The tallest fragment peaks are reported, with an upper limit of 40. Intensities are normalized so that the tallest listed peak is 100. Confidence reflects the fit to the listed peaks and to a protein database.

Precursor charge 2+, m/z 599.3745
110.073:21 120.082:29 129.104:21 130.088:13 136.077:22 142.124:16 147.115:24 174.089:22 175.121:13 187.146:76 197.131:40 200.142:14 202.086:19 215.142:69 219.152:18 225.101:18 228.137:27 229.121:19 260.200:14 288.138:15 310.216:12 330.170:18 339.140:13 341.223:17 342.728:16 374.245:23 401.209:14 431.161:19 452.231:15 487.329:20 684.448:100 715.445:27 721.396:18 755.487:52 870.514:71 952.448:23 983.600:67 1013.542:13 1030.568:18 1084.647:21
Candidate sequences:
1. ITLDAPVVLTR (prob. 99%)
Modified residues: none
Elemental formula: C54H96N14O16
Monoisotopic mass: 1196.7129 Da
Precursor error: +18.0 ppm
Intensity explained: 54%
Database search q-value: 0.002
From protein: Similar to glutathione reductase (C122C_1050, A0ABM9V4M6)
Taxon: Leuconostoc gasicomitatum
Residues the ladder does not order: P6-T10
Peak labels: y6 = 684.448, a2 = 187.146, y8 = 870.514, b2 = 215.142, y9 = 983.600, y7 = 755.487, b2-H2O = 197.131, y10 = 1084.647, internal LD = 229.121, internal TLD = 330.170, y6(2+) = 342.728, internal TLDA = 401.209, y1 = 175.121, b3-H2O = 310.216

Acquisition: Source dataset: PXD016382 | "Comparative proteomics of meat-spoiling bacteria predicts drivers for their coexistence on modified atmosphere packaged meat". The sample: material: bacterial cells; medium: meat simulation medium; time: exponential growth phase. Digestion: trypsin. Spectra were acquired by HCD fragmentation; the instrument was Q Exactive HF-X.